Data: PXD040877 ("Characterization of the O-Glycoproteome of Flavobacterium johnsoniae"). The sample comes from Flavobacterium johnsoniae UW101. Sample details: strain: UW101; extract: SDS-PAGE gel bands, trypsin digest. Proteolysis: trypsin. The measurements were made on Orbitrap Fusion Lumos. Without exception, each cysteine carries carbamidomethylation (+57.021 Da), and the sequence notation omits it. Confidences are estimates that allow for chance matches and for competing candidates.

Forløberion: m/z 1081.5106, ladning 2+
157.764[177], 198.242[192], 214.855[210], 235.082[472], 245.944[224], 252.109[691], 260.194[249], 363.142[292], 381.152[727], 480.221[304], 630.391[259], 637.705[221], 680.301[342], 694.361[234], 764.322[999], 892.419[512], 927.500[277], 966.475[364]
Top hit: NHEVEANTYVLKPGDQFGGS
Certainty: strong
Monoisotopic mass: 2161.0076 Da
Error: -0.4 ppm
Cleavages seen: 6 of 19
Peptide ends: one end was not made by the enzyme
Annotated peaks: 764.322 = y8 | 892.419 = y9 +K | 252.109 = b2 +NH | 381.152 = b3 +E | 480.221 = b4 +V | 680.301 = b6 +EA | 235.082 = b2-NH3 | 363.142 = b3-H2O